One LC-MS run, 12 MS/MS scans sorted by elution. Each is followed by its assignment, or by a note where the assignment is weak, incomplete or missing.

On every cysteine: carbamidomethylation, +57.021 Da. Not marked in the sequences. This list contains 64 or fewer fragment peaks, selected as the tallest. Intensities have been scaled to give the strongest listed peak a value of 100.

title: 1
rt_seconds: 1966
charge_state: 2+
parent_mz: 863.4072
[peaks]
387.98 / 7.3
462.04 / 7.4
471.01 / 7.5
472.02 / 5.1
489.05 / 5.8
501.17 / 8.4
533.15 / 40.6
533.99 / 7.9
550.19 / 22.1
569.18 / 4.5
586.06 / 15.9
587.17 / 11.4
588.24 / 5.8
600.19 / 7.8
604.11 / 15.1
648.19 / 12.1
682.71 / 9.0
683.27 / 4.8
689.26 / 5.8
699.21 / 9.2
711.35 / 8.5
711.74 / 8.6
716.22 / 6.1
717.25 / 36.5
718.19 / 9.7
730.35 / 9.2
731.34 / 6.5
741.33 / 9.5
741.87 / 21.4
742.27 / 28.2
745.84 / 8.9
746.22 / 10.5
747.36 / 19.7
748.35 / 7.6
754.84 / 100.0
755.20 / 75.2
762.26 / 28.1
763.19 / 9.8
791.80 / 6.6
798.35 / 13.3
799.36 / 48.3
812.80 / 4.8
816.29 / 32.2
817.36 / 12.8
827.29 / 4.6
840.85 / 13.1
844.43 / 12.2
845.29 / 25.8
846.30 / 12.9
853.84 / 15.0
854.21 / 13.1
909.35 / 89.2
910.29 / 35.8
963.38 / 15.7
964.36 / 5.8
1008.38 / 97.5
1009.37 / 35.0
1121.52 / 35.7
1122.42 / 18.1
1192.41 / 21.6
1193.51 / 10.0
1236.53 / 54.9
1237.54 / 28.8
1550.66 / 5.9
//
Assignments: 462.04: y4; 533.15: y5 +A; 648.19: y6 +D; 762.26: y7 +N; 909.35: y8 +F; 1008.38: y9 +V; 1121.52: y10 +I; 1236.53: y11 +D; 682.71: y12 2+ +K; 754.84: y14 2+ +SG; 812.80: y15 2+ +D; 489.05: b5; 604.11: b6 +D; 717.25: b7 +I; 816.29: b8 +V; 963.38: b9 +F; 1192.41: b11 +ND; 1550.66: b15; 745.84: y14-H2O 2+; 471.01: b5-H2O; 586.06: b6-H2O; 699.21: b7-H2O; 798.35: b8-H2O; 689.26: a7; 711.35: y13 2+ or b14 2+; 853.84: precursor-H2O 2+; 533.99: y5 13C; 718.19: b7 13C; 763.19: y7 13C; 817.36: b8 13C; 910.29: y8 13C; 964.36: b9 13C; 1009.37: y9 13C; 1122.42: y10 13C; 1193.51: b11 13C; 1237.54: y11 13C
Rank 1: TDSGKDIVFNDASAER selected as M+1 - 99%
Matched intensity: 68% | Cleavages seen: 12 of 15

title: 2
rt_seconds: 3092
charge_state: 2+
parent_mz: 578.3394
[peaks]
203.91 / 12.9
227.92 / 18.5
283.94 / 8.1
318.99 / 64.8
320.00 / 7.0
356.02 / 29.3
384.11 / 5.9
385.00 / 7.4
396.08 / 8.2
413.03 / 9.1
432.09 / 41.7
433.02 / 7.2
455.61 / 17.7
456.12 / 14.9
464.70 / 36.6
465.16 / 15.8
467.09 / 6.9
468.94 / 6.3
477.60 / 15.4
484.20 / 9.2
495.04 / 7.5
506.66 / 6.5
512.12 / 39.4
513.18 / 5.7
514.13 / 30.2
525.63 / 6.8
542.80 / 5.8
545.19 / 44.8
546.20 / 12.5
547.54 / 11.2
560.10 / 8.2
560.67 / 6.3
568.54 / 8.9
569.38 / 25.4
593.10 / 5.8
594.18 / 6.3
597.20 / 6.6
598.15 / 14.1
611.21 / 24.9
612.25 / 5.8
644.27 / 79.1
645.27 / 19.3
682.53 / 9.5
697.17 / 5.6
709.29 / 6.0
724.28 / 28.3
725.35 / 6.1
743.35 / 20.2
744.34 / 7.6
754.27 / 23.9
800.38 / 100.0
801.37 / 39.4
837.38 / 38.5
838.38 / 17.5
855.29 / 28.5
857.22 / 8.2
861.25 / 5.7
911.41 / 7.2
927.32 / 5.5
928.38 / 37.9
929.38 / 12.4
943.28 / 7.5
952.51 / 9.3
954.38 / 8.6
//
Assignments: 203.91: y2 +GK; 318.99: y3 +N[Deamidated]; 432.09: y4 +L; 545.19: y5 +I; 644.27: y6 +V; 743.35: y7 +V; 800.38: y8 +G; 928.38: y9 +Q; 464.70: y9 2+; 514.13: y10 2+ +V; 542.80: y11 2+ +G; 227.92: b3 +AGV; 356.02: b4 +Q; 413.03: b5 +G; 512.12: b6 +V; 611.21: b7 +V; 724.28: b8 +I; 837.38: b9 +L; 952.51: b10 +N[Deamidated]; 911.41: y9-NH3; 396.08: b5-NH3; 495.04: b6-NH3; 593.10: b7-H2O; 594.18: b7-NH3; 385.00: a5; 569.38: precursor-H2O 2+; 433.02: y4 13C; 513.18: b6 13C; 546.20: y5 13C; 612.25: b7 13C; 645.27: y6 13C; 744.34: y7 13C; 801.37: y8 13C; 838.38: b9 13C; 929.38: y9 13C
Rank 1: AGVQGVVILN[Deamidated]GK - 98%
Matched intensity: 75% | Cleavages seen: 10 of 11

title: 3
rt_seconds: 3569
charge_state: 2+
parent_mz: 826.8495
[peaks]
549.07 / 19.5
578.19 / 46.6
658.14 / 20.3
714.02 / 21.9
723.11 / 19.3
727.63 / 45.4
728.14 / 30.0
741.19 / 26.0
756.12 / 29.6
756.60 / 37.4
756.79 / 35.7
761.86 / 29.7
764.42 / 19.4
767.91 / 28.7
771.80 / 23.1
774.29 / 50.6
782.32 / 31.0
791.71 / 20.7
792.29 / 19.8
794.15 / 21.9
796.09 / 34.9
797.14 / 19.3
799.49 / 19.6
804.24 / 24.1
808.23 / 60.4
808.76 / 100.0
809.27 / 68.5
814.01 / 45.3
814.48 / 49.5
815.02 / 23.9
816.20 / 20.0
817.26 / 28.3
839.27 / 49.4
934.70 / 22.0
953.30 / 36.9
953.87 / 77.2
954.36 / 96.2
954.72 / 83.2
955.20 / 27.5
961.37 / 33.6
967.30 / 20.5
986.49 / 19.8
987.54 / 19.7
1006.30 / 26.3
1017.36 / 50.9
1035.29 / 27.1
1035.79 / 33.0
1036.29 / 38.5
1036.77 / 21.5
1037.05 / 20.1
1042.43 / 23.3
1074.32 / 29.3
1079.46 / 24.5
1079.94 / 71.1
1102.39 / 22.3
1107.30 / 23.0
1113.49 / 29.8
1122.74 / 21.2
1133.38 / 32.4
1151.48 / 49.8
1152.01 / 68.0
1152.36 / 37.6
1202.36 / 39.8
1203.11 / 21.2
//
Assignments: 578.19: y5; 782.32: y7 +GF; 839.27: y8 +G; 986.49: y9 +F; 1202.36: y11 +TD; 1074.32: b10; 817.26: precursor-H2O 2+
Rank 1: DGNYTDFGGFSTENK selected as M+1 - 75%

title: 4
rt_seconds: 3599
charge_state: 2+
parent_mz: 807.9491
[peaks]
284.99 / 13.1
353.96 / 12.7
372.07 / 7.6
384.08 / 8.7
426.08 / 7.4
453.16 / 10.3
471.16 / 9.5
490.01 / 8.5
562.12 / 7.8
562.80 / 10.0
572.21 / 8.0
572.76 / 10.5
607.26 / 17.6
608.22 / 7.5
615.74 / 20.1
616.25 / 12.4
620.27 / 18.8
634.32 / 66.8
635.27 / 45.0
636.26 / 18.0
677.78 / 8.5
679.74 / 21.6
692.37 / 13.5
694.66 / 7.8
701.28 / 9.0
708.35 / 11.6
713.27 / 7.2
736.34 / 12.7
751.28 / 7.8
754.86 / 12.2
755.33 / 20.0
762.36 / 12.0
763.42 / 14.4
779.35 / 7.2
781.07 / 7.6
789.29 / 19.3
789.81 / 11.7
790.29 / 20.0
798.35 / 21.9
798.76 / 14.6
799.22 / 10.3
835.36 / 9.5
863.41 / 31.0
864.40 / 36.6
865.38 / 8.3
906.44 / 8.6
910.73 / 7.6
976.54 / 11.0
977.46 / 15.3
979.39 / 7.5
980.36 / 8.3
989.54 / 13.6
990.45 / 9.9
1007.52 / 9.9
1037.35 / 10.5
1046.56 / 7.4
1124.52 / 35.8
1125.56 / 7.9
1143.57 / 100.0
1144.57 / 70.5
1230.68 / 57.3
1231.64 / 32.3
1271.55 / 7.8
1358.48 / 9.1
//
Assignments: 708.35: y6; 779.35: y7 +A; 989.54: y9 +PI; 1046.56: y10 +G; 1143.57: y11 +P; 572.21: y11 2+; 1230.68: y12 +S; 615.74: y12 2+; 284.99: b3 +VNA; 384.08: b4 +V; 471.16: b5 +S; 835.36: b9; 906.44: b10 +A; 1007.52: b11 +T; 762.36: y7-NH3; 453.16: b5-H2O; 607.26: y5 or b7-H2O; 798.35: precursor-H2O 2+; 1144.57: y11 13C; 1231.64: y12 13C
Rank 1: VNAVSPGPIATPLYSK selected as M+1 - 99%
Matched intensity: 41% | Cleavages seen: 8 of 15

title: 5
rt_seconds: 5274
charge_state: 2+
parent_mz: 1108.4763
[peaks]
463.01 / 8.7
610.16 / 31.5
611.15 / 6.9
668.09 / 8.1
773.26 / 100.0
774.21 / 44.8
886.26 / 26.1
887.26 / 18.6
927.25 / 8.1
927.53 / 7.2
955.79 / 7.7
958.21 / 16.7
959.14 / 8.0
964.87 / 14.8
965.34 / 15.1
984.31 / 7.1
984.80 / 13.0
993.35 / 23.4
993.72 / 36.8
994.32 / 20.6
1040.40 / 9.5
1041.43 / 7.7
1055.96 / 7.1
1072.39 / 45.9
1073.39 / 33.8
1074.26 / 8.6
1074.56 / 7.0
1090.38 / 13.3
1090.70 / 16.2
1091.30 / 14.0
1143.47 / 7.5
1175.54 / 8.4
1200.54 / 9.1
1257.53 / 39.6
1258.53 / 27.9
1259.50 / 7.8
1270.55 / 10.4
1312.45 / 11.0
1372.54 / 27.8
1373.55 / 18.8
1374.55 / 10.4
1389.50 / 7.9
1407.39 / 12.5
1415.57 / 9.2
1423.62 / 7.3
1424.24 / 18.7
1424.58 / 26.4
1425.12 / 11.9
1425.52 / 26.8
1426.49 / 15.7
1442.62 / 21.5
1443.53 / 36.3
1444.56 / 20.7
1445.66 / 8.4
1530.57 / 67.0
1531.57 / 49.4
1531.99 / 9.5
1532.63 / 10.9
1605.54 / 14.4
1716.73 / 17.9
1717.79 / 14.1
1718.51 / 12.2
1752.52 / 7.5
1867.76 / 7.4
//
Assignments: 463.01: y4; 610.16: y5 +F; 773.26: y6 +Y; 886.26: y7 +I; 1072.39: y8 +W; 1200.54: y9 +Q; 1257.53: y10 +G; 1372.54: y11 +D; 1443.53: y12 +A; 1530.57: y13 +S; 1716.73: y14 +W; 965.34: y16 2+ +PD; 993.72: y17 2+ +G; 958.21: b9; 1143.47: b11 +GQ; 1442.62: b13 +WI; 1605.54: b14 +Y; 1752.52: b15 +F; 955.79: y16-H2O 2+; 984.31: y17-H2O 2+; 668.09: b6-NH3; 1312.45: b12-NH3; 1425.52: y12-H2O or b13-NH3; 611.15: y5 13C; 774.21: y6 13C; 887.26: y7 13C; 959.14: b9 13C; 1073.39: y8 13C; 1258.53: y10 13C; 1373.55: y11 13C; 1444.56: y12 13C; 1531.57: y13 13C; 1717.79: y14 13C
Rank 1: NDGPDWSADGQWIYFNSSR selected as M+1 - 99%
Matched intensity: 70% | Cleavages seen: 13 of 18

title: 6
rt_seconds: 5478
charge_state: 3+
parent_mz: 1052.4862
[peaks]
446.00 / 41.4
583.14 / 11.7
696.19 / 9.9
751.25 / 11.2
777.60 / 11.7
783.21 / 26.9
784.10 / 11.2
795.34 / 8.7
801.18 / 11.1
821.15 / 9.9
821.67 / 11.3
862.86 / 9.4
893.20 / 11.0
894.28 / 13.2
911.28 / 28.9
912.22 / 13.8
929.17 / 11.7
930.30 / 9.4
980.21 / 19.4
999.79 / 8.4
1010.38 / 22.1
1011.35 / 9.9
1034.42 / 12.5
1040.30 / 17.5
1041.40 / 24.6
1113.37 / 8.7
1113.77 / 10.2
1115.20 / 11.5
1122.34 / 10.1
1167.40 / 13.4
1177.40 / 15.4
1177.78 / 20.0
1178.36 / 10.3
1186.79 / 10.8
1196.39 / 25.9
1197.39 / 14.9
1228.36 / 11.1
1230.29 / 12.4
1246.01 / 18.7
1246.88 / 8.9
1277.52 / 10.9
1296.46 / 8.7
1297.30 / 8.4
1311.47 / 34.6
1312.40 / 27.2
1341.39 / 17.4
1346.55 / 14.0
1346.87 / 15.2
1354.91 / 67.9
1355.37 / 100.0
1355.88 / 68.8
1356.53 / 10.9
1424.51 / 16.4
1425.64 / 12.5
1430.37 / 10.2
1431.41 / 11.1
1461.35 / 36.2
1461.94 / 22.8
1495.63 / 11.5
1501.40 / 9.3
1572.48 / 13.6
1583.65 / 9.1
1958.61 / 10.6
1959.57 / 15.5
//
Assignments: 446.00: y4; 583.14: y5 +H; 696.19: y6 +L; 783.21: y7 +S; 911.28: y8 +Q; 1010.38: y9 +V; 1196.39: y10 +W; 1311.47: y11 +D; 1424.51: y12 +L; 1495.63: y13 +A; 862.86: y16 2+ +AAS; 1246.01: y24 2+; 801.18: b7; 929.17: b9 +GA; 1115.20: b11 +GE; 1228.36: b12 +L; 1430.37: b14 +SD; 1501.40: b15 +A; 751.25: b15 2+; 1572.48: b16 +A; 1958.61: b20; 1122.34: b22 2+ +WV; 1186.79: b23 2+ +Q; 1230.29: b24 2+ +S; 1355.37: b26 2+ +LH; 1461.35: b28 2+ +PD; 893.20: y8-H2O; 894.28: y8-NH3; 821.15: b17-H2O 2+; 1277.52: b25-H2O 2+; 1113.37: y21 2+ or b22-H2O 2+; 1177.40: y23 2+ or b23-H2O 2+; 1011.35: y9 13C; 1197.39: y10 13C; 1312.40: y11 13C; 1425.64: y12 13C; 1431.41: b14 13C; 1959.57: b20 13C
Rank 1: SQGEFDHGAGELSDAASALDWVQSLHPDSK selected as M+1 - 99%
Matched intensity: 60% | Cleavages seen: 19 of 29

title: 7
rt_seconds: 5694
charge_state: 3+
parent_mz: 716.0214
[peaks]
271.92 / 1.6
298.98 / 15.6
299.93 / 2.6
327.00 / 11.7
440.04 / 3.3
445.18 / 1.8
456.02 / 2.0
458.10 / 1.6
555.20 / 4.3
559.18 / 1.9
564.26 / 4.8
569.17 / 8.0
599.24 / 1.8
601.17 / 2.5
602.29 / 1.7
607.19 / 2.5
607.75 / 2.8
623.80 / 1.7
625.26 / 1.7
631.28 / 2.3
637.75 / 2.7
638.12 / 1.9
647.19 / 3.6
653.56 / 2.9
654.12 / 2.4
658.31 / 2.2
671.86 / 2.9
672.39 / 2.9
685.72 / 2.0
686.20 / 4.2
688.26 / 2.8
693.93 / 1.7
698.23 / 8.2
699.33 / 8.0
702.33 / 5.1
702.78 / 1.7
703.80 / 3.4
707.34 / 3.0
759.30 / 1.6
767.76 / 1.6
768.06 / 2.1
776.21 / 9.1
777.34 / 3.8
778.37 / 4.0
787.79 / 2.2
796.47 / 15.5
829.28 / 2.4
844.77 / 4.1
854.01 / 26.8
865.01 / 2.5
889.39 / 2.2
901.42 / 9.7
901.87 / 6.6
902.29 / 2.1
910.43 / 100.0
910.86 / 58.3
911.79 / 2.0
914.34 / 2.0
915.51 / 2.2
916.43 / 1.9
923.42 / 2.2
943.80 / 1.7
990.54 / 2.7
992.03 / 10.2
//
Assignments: 647.19: y6; 776.21: y7 +E; 889.39: y8 +I; 564.26: y10 2+ +HT; 637.75: y11 2+ +F; 796.47: y14 2+ +GIF; 854.01: y15 2+ +N[Deamidated]; 910.43: y16 2+ +L; 992.03: y17 2+ +Y; 327.00: b2 +YY; 440.04: b3 +L; 685.72: b11 2+; 901.42: y16-H2O 2+; 298.98: a2; 777.34: y7 13C
Rank 1: YYLN[Deamidated]GIFFHTIESNGELK - 99%
Matched intensity: 53% | Cleavages seen: 9 of 17

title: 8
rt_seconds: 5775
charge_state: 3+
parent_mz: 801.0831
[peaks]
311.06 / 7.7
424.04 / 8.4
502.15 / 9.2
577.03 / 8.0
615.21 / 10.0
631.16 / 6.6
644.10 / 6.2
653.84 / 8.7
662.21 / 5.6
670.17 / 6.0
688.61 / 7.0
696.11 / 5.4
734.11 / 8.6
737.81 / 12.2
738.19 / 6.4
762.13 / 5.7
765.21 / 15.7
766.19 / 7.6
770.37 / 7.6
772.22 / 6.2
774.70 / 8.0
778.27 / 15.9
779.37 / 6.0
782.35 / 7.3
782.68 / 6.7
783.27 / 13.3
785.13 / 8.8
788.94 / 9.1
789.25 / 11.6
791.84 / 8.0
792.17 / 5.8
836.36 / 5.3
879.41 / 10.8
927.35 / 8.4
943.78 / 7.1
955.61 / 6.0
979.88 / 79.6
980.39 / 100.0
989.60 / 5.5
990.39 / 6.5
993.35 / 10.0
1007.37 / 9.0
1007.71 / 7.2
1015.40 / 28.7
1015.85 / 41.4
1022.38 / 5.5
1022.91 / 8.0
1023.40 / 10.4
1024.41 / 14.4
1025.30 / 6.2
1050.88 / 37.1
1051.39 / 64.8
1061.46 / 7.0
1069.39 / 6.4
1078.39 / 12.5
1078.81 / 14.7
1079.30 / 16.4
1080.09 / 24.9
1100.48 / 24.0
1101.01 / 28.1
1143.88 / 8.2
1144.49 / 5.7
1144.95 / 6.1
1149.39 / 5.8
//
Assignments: 765.21: y7; 836.36: y8 +A; 1024.41: y10 +GM; 980.39: y18 2+; 653.84: y18 3+; 1015.85: y19 2+ +A; 1051.39: y20 2+ +A; 1101.01: y21 2+ +V; 734.11: y21 3+; 783.27: b15 2+; 1079.30: b21 2+; 766.19: y7 13C; 1025.30: y10 13C
Rank 1: LSVAAPVELEHMVGMASTGYLPK selected as M+1 - 99%
Matched intensity: 37% | Cleavages seen: 8 of 22

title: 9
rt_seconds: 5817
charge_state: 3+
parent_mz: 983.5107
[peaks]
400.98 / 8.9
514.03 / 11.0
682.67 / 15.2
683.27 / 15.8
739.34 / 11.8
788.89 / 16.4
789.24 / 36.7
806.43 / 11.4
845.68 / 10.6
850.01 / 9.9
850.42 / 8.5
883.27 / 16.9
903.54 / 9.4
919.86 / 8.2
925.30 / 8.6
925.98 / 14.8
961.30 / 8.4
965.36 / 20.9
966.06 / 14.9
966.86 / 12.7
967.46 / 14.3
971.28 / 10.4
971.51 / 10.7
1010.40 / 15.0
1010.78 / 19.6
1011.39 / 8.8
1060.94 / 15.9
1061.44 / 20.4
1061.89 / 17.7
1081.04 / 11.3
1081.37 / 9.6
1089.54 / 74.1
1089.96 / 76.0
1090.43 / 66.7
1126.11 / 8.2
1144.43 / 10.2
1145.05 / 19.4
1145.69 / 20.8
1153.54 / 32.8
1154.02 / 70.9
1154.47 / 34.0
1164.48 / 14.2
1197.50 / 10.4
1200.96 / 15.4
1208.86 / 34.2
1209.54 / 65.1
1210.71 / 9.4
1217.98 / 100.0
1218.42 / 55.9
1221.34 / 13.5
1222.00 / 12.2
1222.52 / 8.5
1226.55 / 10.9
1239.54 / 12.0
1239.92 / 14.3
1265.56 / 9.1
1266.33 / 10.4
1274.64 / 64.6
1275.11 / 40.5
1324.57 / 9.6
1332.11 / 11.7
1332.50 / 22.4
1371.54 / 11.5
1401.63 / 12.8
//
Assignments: 739.34: y13 2+; 789.24: y14 2+ +V; 845.68: y15 2+ +I; 967.46: y17 2+ +QD; 1010.78: y18 2+ +S; 1061.44: y19 2+ +T; 1089.96: y20 2+ +G; 1154.02: y21 2+ +Q; 1217.98: y22 2+ +Q; 1274.64: y23 2+ +I; 850.01: y23 3+; 925.98: y25 3+ +EV; 400.98: b4; 1371.54: b13; 1221.34: b23 2+; 1401.63: b26 2+ +NFV; 1208.86: y11 or y22-H2O 2+
Rank 1: DGEVIQQGTSQDIVLRPADAYIANFVK selected as M+1 - 70%; alternatively DGEVIQQGTSQDIVLRPADAYIAN[Deamidated]FVK - 15%; alternatively DGEVIQQ[Deamidated]GTSQDIVLRPADAYIANFVK - 5%

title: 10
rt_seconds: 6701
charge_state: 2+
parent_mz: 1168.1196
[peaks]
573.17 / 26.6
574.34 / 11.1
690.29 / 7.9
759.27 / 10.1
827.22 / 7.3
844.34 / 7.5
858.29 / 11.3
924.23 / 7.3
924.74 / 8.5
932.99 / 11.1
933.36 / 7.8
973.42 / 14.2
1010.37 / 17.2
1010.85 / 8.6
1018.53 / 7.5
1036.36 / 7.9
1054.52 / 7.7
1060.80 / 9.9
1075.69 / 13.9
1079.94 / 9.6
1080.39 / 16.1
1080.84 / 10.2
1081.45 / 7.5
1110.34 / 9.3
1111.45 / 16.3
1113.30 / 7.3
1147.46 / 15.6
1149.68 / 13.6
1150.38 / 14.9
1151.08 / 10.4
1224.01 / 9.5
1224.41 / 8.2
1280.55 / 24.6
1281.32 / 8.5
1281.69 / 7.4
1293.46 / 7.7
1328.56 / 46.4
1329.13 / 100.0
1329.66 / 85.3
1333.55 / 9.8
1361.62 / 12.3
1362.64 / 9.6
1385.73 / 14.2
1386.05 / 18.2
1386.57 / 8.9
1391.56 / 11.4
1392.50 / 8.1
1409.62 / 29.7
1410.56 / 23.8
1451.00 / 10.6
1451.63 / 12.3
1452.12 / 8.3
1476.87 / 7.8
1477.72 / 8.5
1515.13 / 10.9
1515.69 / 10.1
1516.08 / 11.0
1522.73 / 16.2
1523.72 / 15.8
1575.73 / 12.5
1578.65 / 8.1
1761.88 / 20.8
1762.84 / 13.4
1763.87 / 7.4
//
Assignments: 573.17: y5; 759.27: y7 +AD; 858.29: y8 +V; 973.42: y9 +D; 1110.34: y10 +H; 1280.55: y12 +LG; 1409.62: y13 +E; 1522.73: y14 +I; 932.99: y17 2+ +QTL; 1075.69: y20 2+ +GID; 1054.52: b10; 1361.62: b13 +LGH; 1476.87: b14 +D; 1575.73: b15 +V; 1761.88: b17 +AD; 1391.56: y13-H2O; 1036.36: b10-H2O; 574.34: y5 13C; 1362.64: b13 13C; 1392.50: y13-H2O 13C; 1410.56: y13 13C; 1477.72: b14 13C; 1523.72: y14 13C; 1762.84: b17 13C
Rank 1: IAGIDQTLIELGHDVADLGDLR selected as M+1 - 99%
Matched intensity: 35% | Cleavages seen: 10 of 21

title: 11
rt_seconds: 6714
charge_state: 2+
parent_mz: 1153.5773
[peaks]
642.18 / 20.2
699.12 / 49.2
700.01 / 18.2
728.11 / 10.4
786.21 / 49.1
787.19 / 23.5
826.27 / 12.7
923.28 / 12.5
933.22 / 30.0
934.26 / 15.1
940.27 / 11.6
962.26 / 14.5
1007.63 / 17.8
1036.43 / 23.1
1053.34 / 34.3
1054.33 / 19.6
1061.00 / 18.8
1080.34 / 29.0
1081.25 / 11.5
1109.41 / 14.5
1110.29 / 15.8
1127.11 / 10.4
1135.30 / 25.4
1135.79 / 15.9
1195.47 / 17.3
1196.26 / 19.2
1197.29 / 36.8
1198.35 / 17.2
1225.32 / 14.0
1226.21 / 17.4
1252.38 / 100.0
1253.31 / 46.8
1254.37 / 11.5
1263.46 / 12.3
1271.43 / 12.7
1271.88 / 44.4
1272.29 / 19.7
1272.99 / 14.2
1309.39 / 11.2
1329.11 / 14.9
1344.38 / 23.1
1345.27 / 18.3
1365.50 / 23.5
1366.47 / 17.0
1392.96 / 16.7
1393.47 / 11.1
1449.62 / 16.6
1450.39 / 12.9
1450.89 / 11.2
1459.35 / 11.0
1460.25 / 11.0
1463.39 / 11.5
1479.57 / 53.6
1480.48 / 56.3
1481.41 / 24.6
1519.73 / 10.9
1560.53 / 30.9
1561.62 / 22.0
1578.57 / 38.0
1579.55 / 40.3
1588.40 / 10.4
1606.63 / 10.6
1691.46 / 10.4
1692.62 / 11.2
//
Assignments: 642.18: y6; 699.12: y7 +G; 786.21: y8 +S; 933.22: y9 +F; 1080.34: y10 +F; 1195.47: y11 +D; 1252.38: y12 +G; 1365.50: y13 +L; 1479.57: y14 +N; 1578.57: y15 +V; 826.27: b8; 940.27: b9 +N; 1053.34: b10 +L; 1110.29: b11 +G; 1225.32: b12 +D; 1606.63: b15 +FFS; 923.28: b9-NH3; 1036.43: b10-NH3; 700.01: y7 13C; 787.19: y8 13C; 934.26: y9 13C; 1054.33: b10 13C; 1081.25: y10 13C; 1253.31: y12 13C; 1366.47: y13 13C; 1480.48: y14 13C; 1579.55: y15 13C
Rank 1: AQGVEEIVNLGDFFSGPLEAGR selected as M+1 - 99%
Matched intensity: 56% | Cleavages seen: 10 of 21

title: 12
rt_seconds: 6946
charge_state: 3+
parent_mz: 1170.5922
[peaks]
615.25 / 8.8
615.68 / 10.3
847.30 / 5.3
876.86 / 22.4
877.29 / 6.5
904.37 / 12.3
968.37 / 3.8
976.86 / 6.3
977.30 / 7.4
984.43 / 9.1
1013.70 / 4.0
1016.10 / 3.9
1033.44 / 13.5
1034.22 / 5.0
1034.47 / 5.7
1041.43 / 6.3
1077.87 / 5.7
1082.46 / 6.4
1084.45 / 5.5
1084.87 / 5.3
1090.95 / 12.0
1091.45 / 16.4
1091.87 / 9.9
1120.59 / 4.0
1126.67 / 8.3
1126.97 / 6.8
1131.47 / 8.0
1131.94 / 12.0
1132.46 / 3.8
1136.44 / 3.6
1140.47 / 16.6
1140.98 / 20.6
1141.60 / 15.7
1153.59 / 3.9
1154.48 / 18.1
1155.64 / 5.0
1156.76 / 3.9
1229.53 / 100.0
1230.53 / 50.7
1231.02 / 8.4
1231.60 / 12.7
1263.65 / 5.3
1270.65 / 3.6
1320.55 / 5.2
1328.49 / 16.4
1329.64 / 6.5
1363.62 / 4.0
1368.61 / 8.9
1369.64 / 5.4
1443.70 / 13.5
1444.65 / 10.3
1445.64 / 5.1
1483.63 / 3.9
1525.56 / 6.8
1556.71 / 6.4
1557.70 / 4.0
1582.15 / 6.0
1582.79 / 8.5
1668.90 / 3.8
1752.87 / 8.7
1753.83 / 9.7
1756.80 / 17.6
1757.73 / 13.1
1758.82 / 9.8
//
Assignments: 847.30: y8; 904.37: y9 +G; 1033.44: y10 +E; 1229.53: y12 +PV; 615.25: y12 2+; 1328.49: y13 +V; 1443.70: y14 +D; 1556.71: y15 +L; 1752.87: y17 +PV; 876.86: y17 2+; 1013.70: y19 2+ +CL; 1120.59: y21 2+ +VD; 1363.62: y26 2+; 984.43: b9; 1041.43: b10 +G; 1154.48: b11 +I; 1368.61: b13 +DV; 1483.63: b14 +D; 1756.80: b16 +CL; 976.86: b18 2+ +PV; 1091.45: b20 2+ +LD; 1140.98: b21 2+ +V; 1131.47: b21-H2O 2+; 1155.64: b11 13C; 1230.53: y12 13C; 1329.64: y13 13C; 1369.64: b13 13C; 1444.65: y14 13C; 1557.70: y15 13C; 1753.83: y17 13C; 1757.73: b16 13C
Rank 1: LHAFDLSSLGIDVDCLPVLDVPVEGSSNVIGDR selected as M+1 - 99%
Matched intensity: 65% | Cleavages seen: 15 of 32

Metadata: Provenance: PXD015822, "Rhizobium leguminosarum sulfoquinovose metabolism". The origin of the sample is Rhizobium cf. leguminosarum. Sample conditions: material: whole cell lysate; treatment: sulfoquinovose. Proteolysis was carried out with trypsin. The mass spectrometer used was LTQ Orbitrap Elite, with CID as the fragmentation method. Expect fragment mass errors of up to 0.5 m/z.